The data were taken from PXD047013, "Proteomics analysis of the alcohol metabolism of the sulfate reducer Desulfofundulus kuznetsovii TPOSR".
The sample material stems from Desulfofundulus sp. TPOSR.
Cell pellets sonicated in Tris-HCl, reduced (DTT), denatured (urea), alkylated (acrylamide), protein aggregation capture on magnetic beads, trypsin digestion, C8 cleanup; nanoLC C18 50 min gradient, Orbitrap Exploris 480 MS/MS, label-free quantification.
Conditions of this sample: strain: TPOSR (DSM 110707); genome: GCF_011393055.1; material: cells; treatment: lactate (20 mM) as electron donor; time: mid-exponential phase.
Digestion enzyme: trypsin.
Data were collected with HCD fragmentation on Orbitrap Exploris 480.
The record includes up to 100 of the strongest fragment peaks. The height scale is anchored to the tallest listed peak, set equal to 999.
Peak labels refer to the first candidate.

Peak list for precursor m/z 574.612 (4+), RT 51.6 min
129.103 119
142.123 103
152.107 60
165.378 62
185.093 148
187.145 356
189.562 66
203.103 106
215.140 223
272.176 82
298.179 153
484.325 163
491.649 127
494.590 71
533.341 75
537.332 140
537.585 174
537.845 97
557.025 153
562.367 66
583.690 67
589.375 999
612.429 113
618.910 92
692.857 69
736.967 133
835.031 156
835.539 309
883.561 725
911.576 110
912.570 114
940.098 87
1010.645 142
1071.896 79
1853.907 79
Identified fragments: y2 = 272.176, y4 = 484.325, y5 = 612.429, y8 = 911.576, y9 = 1010.645, y10 2+ = 562.367, y11 2+ = 618.910, y13 2+ = 736.967, y13 3+ = 491.649, y15 2+ = 835.031, y15 3+ = 557.025, y16 2+ = 883.561, y16 3+ = 589.375, y17 2+ = 940.098, b2 = 215.140, b3-H2O = 298.179, a2 = 187.145, internal TT-H2O = 185.093, internal TT = 203.103, y15 2+ iso1 = 835.539
Call: LTTTLPPVHVIIVGLEKLVPR, 0.99
PTMs: none
Chemical formula: C108H187N27O27
Calculated monoisotopic mass: 2294.4090 Da
Matched intensity: 76%
Cleavages seen: 12 of 20
From protein: Iron-sulfur cluster-binding protein (SAMN02745219_00336, A0A1M6B7J8)
Measured neutral mass: 2294.419 Da